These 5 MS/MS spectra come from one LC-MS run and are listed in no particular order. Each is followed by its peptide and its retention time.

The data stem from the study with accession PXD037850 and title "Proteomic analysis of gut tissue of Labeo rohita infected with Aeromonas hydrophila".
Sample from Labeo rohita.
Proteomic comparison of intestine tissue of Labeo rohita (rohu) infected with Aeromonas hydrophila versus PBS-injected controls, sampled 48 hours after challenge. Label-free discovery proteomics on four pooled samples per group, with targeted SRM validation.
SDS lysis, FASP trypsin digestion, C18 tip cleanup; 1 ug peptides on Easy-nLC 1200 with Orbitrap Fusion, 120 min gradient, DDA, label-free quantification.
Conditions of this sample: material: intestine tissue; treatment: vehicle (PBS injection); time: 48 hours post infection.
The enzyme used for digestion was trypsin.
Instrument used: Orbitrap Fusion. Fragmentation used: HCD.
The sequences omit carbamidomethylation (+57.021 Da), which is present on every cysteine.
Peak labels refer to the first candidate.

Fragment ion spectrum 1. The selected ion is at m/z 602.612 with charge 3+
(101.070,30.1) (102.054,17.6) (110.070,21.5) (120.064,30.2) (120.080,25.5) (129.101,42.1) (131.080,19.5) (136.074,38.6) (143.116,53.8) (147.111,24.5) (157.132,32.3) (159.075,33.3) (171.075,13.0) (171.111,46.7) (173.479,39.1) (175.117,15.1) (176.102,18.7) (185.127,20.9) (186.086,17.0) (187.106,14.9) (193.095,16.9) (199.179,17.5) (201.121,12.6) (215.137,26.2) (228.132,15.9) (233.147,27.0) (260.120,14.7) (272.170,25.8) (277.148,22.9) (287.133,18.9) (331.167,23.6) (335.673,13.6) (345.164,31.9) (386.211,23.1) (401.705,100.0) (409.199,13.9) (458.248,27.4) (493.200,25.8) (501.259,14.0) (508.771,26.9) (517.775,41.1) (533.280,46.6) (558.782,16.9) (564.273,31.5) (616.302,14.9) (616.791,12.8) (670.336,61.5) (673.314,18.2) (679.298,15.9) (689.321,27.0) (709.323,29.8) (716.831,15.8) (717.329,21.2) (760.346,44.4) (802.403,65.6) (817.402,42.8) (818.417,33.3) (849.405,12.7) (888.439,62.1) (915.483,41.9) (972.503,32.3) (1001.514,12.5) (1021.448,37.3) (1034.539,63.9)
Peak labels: [(101.070, "Imm-Q"), (110.070, "Imm-H"), (120.080, "Imm-F"), (131.080, "a2"), (159.075, "b2"), (175.117, "y1"), (272.170, "y2"), (287.133, "b3"), (335.673, "y5(2+)"), (386.211, "y3"), (409.199, "y6(2+)"), (501.259, "y8(2+)"), (533.280, "y4"), (558.782, "y9(2+)"), (616.302, "y10(2+)"), (670.336, "y5"), (673.314, "y11(2+)"), (716.831, "y12(2+)"), (717.329, "y12(2+) isotope"), (760.346, "y13(2+)"), (817.402, "y6"), (888.439, "y7"), (1001.514, "y8")]
Peptide matches:
* TGQSSNDDIAFHFNPR - 99%
tR = 54.2 min

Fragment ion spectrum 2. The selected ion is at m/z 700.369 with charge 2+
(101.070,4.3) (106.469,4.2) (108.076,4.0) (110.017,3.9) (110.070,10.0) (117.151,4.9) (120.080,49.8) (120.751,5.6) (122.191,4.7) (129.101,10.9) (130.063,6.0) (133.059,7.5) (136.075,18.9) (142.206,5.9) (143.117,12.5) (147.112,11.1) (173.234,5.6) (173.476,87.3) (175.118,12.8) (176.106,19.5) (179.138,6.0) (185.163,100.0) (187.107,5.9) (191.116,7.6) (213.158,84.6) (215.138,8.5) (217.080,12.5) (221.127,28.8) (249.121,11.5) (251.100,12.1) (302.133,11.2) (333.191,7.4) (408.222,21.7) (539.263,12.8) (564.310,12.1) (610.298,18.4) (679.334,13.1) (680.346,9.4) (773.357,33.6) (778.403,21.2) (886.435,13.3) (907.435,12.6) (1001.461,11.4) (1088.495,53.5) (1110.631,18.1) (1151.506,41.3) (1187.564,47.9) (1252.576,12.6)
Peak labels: [(120.080, "Imm-F"), (129.101, "y1-H2O"), (136.075, "Imm-Y"), (147.112, "y1"), (185.163, "a2"), (187.107, "int. VS"), (213.158, "b2"), (302.133, "int. VSD"), (408.222, "y3"), (539.263, "y4"), (610.298, "y5"), (773.357, "y6"), (886.435, "y7"), (1001.461, "y8"), (1088.495, "y9"), (1187.564, "y10")]
Peptide matches:
* VLVSDLYAMNFK - 99%
Likely also present: FTDEEVDELFR (2+, m/z 700.32): y1 175.118, b2 249.121, y4 564.310, y5 679.334, y6 778.403, y9 1151.506
tR = 82.1 min

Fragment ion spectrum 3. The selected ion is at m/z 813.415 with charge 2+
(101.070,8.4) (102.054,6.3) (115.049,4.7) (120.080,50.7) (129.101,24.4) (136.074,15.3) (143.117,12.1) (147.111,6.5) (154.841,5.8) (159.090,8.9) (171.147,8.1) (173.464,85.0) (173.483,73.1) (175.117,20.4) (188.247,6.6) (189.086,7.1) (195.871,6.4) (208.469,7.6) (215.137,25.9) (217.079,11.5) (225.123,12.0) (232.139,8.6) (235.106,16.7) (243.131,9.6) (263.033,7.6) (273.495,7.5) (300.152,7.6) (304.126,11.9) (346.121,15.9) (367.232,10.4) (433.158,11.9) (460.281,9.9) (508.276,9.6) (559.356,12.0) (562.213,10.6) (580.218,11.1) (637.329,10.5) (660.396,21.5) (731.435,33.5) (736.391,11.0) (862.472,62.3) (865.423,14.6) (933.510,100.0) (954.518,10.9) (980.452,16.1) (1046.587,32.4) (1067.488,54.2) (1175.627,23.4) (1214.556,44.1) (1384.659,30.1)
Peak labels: [(102.054, "Imm-E"), (120.080, "Imm-F"), (175.117, "y1"), (189.086, "int. SE-CO"), (217.079, "int. SE"), (235.106, "b2"), (304.126, "b3-H2O"), (346.121, "int. SEE"), (460.281, "y4"), (559.356, "y5"), (562.213, "b5-H2O"), (580.218, "b5"), (660.396, "y6"), (731.435, "y7"), (862.472, "y8"), (933.510, "y9"), (1046.587, "y10"), (1175.627, "y11")]
Peptide matches:
* FSSEEIAMATVTALR - 99%
Likely also present: EIGLFSDEVELYGR (2+, m/z 813.91): y2 232.139, b2 243.131, b3 300.152, y6 736.391, y8 980.452, y9 1067.488, y10 1214.556, y12 1384.659
tR = 87.5 min

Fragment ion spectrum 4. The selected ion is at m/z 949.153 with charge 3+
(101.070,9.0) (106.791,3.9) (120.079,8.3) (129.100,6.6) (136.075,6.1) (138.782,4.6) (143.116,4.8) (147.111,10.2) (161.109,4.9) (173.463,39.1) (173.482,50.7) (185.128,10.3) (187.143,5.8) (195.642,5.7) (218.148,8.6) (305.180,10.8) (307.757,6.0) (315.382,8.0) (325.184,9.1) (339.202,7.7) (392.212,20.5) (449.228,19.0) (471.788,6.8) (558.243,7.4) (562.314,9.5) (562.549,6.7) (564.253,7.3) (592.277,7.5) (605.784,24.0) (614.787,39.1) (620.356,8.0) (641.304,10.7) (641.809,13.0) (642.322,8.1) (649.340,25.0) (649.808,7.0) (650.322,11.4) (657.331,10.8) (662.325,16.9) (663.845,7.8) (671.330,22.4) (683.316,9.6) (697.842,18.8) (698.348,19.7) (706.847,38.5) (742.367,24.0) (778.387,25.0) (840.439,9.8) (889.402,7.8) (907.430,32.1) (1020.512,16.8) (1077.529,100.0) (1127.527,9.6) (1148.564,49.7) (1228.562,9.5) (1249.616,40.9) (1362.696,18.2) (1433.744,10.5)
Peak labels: [(101.070, "Imm-Q"), (129.100, "y1-H2O"), (147.111, "y1"), (185.128, "b2"), (218.148, "y2"), (305.180, "y3"), (325.184, "y7(2+)"), (392.212, "y4"), (449.228, "y5"), (562.314, "y6"), (605.784, "b11-H2O(2+)"), (614.787, "b11(2+)"), (649.340, "y7"), (662.325, "b12-H2O(2+)"), (671.330, "b12(2+)"), (697.842, "b13-H2O(2+)"), (698.348, "b13-NH3(2+)"), (706.847, "b13(2+)"), (742.367, "b14(2+)"), (778.387, "y8"), (840.439, "b16-H2O(2+)"), (889.402, "y9-H2O"), (907.430, "y9"), (1020.512, "y10"), (1077.529, "y11"), (1127.527, "b10"), (1148.564, "y12"), (1228.562, "b11"), (1249.616, "y13"), (1362.696, "y14"), (1433.744, "y15")]
Peptide matches:
* LAQQDKAEQDTLAALTAGLEESLGSSAK - 99%
tR = 95.1 min

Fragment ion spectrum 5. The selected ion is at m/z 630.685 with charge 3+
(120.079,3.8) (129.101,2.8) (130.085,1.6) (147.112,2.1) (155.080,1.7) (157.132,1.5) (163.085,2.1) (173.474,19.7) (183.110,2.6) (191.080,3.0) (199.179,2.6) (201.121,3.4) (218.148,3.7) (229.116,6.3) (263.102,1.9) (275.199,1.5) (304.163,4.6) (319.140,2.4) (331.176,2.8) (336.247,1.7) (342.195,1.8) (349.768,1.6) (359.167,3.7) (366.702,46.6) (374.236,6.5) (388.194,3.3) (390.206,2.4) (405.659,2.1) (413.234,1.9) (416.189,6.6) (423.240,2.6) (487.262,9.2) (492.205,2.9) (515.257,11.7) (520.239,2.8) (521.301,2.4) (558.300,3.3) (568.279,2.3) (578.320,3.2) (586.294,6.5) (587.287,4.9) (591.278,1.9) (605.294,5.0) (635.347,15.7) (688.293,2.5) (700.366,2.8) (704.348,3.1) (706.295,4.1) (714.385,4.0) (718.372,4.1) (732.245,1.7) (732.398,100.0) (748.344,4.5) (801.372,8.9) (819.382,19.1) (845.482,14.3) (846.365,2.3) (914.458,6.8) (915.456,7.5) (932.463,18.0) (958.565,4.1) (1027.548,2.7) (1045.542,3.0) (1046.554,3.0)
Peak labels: [(120.079, "Imm-F"), (129.101, "y1-H2O"), (130.085, "y1-NH3"), (147.112, "y1"), (155.080, "int. PG"), (201.121, "a2"), (218.148, "y2"), (229.116, "b2"), (263.102, "int. FD"), (304.163, "int. FGV"), (319.140, "int. GGFG"), (359.167, "int. PGGF"), (366.702, "y8(2+)"), (374.236, "y4"), (413.234, "int. DALI"), (416.189, "int. PGGFG"), (423.240, "y9(2+)"), (515.257, "int. PGGFGV"), (521.301, "y5"), (578.320, "y6"), (635.347, "y7"), (732.398, "y8"), (748.344, "b7"), (801.372, "b8-H2O"), (819.382, "b8"), (845.482, "y9"), (914.458, "b9-H2O"), (915.456, "b9-H2O isotope"), (932.463, "b9"), (958.565, "y10"), (1045.542, "b10"), (1046.554, "b10 isotope")]
Peptide matches:
* IDVGTFDALIIPGGFGVAK - 99%
tR = 98.9 min